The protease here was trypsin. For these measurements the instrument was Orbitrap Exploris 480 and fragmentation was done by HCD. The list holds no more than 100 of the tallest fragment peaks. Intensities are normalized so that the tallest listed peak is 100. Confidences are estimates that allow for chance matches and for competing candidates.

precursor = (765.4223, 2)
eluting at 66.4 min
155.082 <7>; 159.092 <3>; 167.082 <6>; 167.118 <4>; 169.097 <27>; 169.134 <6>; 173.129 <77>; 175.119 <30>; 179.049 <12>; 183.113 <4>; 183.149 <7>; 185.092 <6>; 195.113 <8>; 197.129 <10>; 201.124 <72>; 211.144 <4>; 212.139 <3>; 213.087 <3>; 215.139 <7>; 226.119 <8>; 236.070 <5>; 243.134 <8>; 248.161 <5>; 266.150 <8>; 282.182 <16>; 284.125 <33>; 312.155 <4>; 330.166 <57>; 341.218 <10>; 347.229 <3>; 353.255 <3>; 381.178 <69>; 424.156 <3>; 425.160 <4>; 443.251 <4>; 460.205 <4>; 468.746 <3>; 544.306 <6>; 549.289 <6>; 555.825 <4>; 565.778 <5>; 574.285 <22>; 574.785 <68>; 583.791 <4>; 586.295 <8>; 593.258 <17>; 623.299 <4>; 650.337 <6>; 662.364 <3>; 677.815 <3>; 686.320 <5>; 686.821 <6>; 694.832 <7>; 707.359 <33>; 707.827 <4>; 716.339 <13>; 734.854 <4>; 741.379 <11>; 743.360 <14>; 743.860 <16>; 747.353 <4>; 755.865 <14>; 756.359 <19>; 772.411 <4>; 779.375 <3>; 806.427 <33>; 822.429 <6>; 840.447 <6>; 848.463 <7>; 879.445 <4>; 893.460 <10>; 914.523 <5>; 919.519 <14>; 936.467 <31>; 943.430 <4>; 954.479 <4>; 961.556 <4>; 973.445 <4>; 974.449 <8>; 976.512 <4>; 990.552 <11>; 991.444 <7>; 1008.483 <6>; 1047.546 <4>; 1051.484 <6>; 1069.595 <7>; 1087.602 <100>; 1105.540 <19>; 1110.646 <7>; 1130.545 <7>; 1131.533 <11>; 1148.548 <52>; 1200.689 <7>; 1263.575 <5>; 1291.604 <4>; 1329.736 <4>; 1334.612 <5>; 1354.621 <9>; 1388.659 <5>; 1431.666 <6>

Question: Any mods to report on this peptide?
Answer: Negative.

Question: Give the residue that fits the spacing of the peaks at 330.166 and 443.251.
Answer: The gap equals 113.085 and corresponds to leucine or isoleucine (L/I), which has a residue mass of 113.084.

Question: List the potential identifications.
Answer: SLELPAIVGTSDVTK
Confidence in the match: very high, 99%

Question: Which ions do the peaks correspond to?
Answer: 173.129 [a2] | 183.113 [b2-H2O] | 201.124 [b2] | 248.161 [y2] | 282.182 [internal LPA] | 312.155 [b3-H2O] | 330.166 [b3] | 341.218 [internal AIVG] | 347.229 [y3] | 443.251 [b4] | 544.306 [y11++] | 549.289 [y5] | 650.337 [y6] | 707.359 [y7] | 806.427 [y8] | 919.519 [y9] | 990.552 [y10] | 1069.595 [y11-H2O] | 1087.602 [y11] | 1200.689 [y12] | 1329.736 [y13]

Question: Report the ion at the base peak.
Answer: m/z 1087.602 corresponds to y11, i.e. the last 11 residues (PAIVGTSDVTK), charge 1+.

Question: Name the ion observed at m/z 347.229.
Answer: The peak at m/z 347.229 comes from y3, that is, the last 3 residues (VTK), charge 1+.

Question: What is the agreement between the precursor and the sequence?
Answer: Calculation gives m/z 765.4247, hence an error of -3.1 ppm.

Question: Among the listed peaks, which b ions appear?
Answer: b2, b3 and b4.